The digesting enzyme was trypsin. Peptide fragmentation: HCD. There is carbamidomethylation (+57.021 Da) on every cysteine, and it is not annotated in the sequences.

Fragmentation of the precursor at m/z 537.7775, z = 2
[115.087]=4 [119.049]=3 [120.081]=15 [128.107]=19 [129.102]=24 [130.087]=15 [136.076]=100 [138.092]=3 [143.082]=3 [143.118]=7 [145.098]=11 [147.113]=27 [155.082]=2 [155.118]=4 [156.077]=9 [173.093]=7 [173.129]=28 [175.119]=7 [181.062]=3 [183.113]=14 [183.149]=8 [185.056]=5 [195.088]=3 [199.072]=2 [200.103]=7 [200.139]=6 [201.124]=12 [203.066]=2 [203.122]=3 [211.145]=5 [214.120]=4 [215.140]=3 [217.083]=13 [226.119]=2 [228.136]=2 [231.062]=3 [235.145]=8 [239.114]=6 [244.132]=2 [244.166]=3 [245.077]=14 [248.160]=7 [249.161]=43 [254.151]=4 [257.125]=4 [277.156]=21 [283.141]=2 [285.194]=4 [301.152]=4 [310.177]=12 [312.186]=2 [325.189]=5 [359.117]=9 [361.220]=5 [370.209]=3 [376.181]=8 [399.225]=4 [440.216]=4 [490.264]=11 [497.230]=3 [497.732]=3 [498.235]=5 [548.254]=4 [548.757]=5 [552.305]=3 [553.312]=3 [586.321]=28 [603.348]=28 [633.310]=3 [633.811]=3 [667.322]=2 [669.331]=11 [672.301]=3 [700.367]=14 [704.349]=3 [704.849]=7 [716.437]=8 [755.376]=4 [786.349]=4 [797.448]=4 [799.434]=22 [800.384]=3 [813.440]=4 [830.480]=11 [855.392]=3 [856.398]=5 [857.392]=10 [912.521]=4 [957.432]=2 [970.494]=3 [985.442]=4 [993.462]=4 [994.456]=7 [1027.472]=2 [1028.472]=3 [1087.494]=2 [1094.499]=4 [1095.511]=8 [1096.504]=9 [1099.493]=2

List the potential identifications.
1. DENILESVR - 0.99

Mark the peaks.
y5 603.35
y5-NH3 586.32
b2 245.08
a2 217.08
y4 490.26
y7 830.48
b3 359.12
y6 716.44
y1 175.12
y3 361.22
y7-NH3 813.44
Likely co-fragmented peptide: YLVNPLNDK [z=2] - y1 147.11, b2 277.16, y3 376.18, y6 700.37, y7 799.43, y8 912.52